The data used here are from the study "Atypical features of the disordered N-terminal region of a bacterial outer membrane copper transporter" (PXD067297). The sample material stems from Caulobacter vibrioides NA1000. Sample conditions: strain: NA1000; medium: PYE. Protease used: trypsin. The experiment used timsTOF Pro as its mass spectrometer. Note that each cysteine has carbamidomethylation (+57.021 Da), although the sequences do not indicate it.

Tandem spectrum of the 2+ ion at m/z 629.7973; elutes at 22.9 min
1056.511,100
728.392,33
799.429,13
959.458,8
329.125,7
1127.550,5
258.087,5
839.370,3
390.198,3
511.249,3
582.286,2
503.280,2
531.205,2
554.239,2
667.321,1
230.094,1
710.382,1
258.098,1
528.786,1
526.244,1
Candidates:
#1 MAPCAPGAIGDAK (confident)
Modified residues: only the fixed ones; Chemical formula: C52H87N15O17S2; Precursor mass error: -3.6 ppm; Cleavages seen: 7 of 12; Source protein: Methylglutaconyl-CoA hydratase (CCNA_02251, A0A0H3CA75); Organism: Caulobacter vibrioides; Cleavage: one end was not made by the enzyme
Peaks accounted for:
1056.511,100 (y(11)+)
728.392,33 (y(8)+)
799.429,13 (y(9)+)
959.458,8 (y(10)+)
329.125,7 (int. APC)
1127.550,5 (y(12)+)
258.087,5 (?)
839.370,3 (?)
390.198,3 (y(4)+)
511.249,3 (int. PGAIGD)
582.286,2 (?)
503.280,2 (y(5)+)
531.205,2 (b(5)+)
554.239,2 (int. PCAPGA)
667.321,1 (?)
230.094,1 (?)
710.382,1 (y(8)-H2O+)
258.098,1 (?)
528.786,1 (?)
526.244,1 (?)